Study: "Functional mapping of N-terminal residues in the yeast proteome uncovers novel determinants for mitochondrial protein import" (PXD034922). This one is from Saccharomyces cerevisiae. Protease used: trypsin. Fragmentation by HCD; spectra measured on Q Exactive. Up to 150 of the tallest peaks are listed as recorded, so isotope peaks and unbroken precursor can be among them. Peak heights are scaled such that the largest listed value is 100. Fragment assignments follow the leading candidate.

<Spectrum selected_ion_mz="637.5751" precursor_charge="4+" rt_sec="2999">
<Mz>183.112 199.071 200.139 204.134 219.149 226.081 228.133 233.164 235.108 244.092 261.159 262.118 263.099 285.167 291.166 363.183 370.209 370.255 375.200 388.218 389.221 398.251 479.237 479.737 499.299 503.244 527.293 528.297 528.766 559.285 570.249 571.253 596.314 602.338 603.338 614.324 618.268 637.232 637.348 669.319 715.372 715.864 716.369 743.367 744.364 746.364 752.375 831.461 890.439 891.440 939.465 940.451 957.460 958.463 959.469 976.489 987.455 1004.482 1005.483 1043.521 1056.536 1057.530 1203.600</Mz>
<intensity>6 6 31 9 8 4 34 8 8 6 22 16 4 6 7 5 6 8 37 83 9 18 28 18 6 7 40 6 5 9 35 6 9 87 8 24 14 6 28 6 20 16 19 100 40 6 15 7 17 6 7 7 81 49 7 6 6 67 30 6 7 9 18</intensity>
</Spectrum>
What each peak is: {"204.13": "y2 +GK", "291.17": "y3 +S", "388.22": "y4 +P", "503.24": "y5 +D", "618.27": "y6 +D", "746.36": "y7 +K", "957.46": "y9 +PN", "479.24": "y9++", "1056.54": "y10 +V", "528.77": "y10++", "1203.60": "y11 +F", "715.86": "y13++ +NL", "285.17": "b2 +RQ", "398.25": "b3 +L", "527.29": "b4 +E", "614.32": "b5 +S", "743.37": "b6 +E", "890.44": "b7 +F", "1004.48": "b8 +N", "559.29": "b9++ +I", "370.21": "y4-H2O", "596.31": "b5-H2O", "363.18": "b6-H2O++", "987.46": "b8-NH3", "370.26": "a3", "499.30": "a4", "715.37": "a6", "976.49": "a8", "200.14": "internal NI-CO", "228.13": "internal NI", "233.16": "internal LF-CO", "261.16": "internal LF", "262.12": "internal FN", "375.20": "internal FNI", "570.25": "internal PNKDD", "389.22": "y4 isotope", "479.74": "y9++ isotope", "528.30": "b4 isotope", "571.25": "internal PNKDD isotope", "716.37": "y13++ isotope", "744.36": "b6 isotope", "891.44": "b7 isotope", "958.46": "y9 isotope", "959.47": "y9 2nd isotope", "1005.48": "b8 isotope", "1057.53": "y10 isotope"}
Candidate peptides: {"RQLESEFNINLFVPNKDDPSGK": "high"}
Chemical formula: C112H175N31O37
Matched intensity: 82%
Bonds covered: 17 of 21
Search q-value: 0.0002
From protein: Protein SCP160 (SCP160, P06105)
Position in protein: 963-984